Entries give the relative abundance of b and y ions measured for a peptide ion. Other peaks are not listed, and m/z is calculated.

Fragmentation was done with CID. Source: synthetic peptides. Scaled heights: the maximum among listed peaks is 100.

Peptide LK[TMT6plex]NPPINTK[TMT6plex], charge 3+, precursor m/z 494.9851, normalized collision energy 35
293.200	2	b3++
341.726	7	b4++
376.276	19	y1
390.252	14	b5++
401.255	5	y5++
446.795	27	b6++
449.782	100	y6++
471.349	16	b2
477.323	36	y2
503.816	5	b7++
506.803	6	y7++
554.340	8	b8++
585.392	56	b3
591.366	32	y3
682.445	2	b4
704.450	7	y4
801.503	10	y5

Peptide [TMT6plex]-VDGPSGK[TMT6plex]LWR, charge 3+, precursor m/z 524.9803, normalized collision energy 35
175.119	18	y1
361.198	20	y2
444.266	12	b2
474.282	46	y3
501.287	2	b3
536.827	15	y7++
550.329	43	b7++
598.340	6	b4
606.871	67	b8++
685.372	11	b5
699.911	100	b9++
742.393	24	b6
831.540	5	y4
1212.735	1	b8

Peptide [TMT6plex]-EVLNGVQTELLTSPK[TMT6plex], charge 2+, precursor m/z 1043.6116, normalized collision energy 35
359.213	20	b1
376.276	23	y1
458.281	26	b2
473.328	100	y2
559.337	2	y8++
560.361	37	y3
571.365	23	b3
661.408	54	y4
685.408	29	b4
742.430	35	b5
774.492	38	y5
814.975	5	y13++
841.498	56	b6
887.576	33	y6
969.557	35	b7
1016.619	20	y7
1070.604	13	b8
1117.667	29	y8
1199.647	40	b9
1245.725	38	y9
1312.731	48	b10
1344.794	9	y10
1401.815	23	y11
1425.815	50	b11
1515.858	20	y12
1526.863	23	b12
1613.895	12	b13
1628.942	14	y13
1710.948	2	b14
1728.010	8	y14

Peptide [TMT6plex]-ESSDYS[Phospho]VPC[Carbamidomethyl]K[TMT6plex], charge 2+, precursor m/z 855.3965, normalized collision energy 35
359.213	9	b1
376.276	54	y1
446.245	3	b2
450.217	1	y5++
533.277	3	b3
536.306	6	y2
589.262	3	y7++
633.359	100	y3
648.304	49	b4
676.294	1	y9++
732.428	33	y4
811.367	49	b5
899.426	7	y5
978.365	3	b6
1062.489	12	y6
1077.434	1	b7
1177.516	2	y7
1264.548	1	y8
1334.517	4	b9
1351.580	2	y9

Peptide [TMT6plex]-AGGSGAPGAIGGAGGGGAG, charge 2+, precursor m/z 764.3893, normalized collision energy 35
301.207	2	b1
358.229	2	b2
375.162	6	y6
446.199	1	y7
502.282	2	b4
503.221	5	y8
559.304	2	b5
560.242	39	y9
630.341	93	b6
673.326	17	y10
727.394	100	b7
744.363	3	y11
784.415	3	b8
801.385	1	y12
855.452	17	b9
898.438	82	y13
968.536	53	b10
969.475	24	y14
1025.558	7	b11
1026.496	5	y15
1082.579	4	b12
1153.616	16	b13
1170.550	2	y17
1210.638	3	b14
1227.571	1	y18
1267.659	2	b15

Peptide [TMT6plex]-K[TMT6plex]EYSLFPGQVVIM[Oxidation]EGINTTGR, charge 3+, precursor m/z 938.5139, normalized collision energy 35
333.188	2	y3
358.739	7	b2++
434.236	6	y4
440.271	3	b3++
483.787	12	b4++
540.329	28	b5++
548.279	15	y5
554.277	1	y10++
587.428	3	b1
613.863	72	b6++
653.345	1	y12++
661.363	7	y6
662.389	10	b7++
690.900	8	b8++
716.471	4	b2
717.375	2	y13++
718.384	40	y7
745.885	1	y14++
754.929	53	b9++
794.412	25	y15++
804.464	71	b10++
847.427	26	y8
853.998	59	b11++
867.946	6	y16++
879.534	4	b3
910.540	13	b12++
966.566	6	b4
968.004	3	y18++
984.057	19	b13++
994.462	36	y9
1048.579	24	b14++
1049.536	10	y19++
1077.089	13	b15++
1079.650	26	b5
1107.546	46	y10
1133.631	16	b16++
1190.653	10	b17++
1206.615	45	y11
1226.719	100	b6
1241.177	12	b18++
1291.701	3	b19++
1305.683	15	y12
1320.211	2	b20++
1380.793	4	b8
1433.742	2	y13
1490.763	5	y14
1508.851	5	b9
1587.816	25	y15
1607.920	5	b10
1706.988	3	b11
1734.884	1	y16
1820.072	1	b12

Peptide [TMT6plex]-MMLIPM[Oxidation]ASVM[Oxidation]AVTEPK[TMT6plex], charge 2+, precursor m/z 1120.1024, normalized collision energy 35
361.211	9	b1
376.276	6	y1
473.328	39	y2
492.251	27	b2
602.371	6	y3
605.335	58	b3
703.419	12	y4
718.419	100	b4
761.396	6	y12++
802.487	6	y5
873.524	9	y6
874.480	6	y14++
962.507	3	b6
1020.560	6	y7
1033.545	3	b7
1206.660	6	y9
1219.645	3	b9
1277.697	3	y10
1521.785	55	y12
1536.786	6	b12
1634.870	3	y13
1766.876	9	b14

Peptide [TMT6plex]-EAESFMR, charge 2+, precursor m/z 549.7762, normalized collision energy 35
175.119	13	y1
270.634	2	y4++
306.159	2	y2
359.213	16	b1
430.250	15	b2
453.228	4	y3
540.260	100	y4
559.292	34	b3
646.325	24	b4
669.302	5	y5
740.340	26	y6
793.393	50	b5
924.433	31	b6

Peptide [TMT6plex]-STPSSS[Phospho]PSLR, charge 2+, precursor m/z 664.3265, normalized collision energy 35
288.203	3	y2
317.202	3	b1
418.250	9	b2
455.705	3	y8++
472.288	100	y4
602.335	7	b4
639.286	1	y5
689.367	2	b5
726.318	1	y6
813.350	2	y7
856.365	2	b6
910.403	8	y8
1011.451	1	y9
1153.534	4	b9

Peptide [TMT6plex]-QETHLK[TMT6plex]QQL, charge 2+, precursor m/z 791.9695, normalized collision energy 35
358.229	11	b1
487.271	24	b2
498.314	1	y6++
548.837	5	y7++
588.319	13	b3
598.364	43	b6++
613.359	3	y8++
662.393	43	b7++
725.378	26	b4
726.422	100	b8++
745.477	34	y4
838.462	21	b5
858.561	22	y5
995.620	16	y6
1096.668	24	y7
1195.720	6	b6
1225.710	13	y8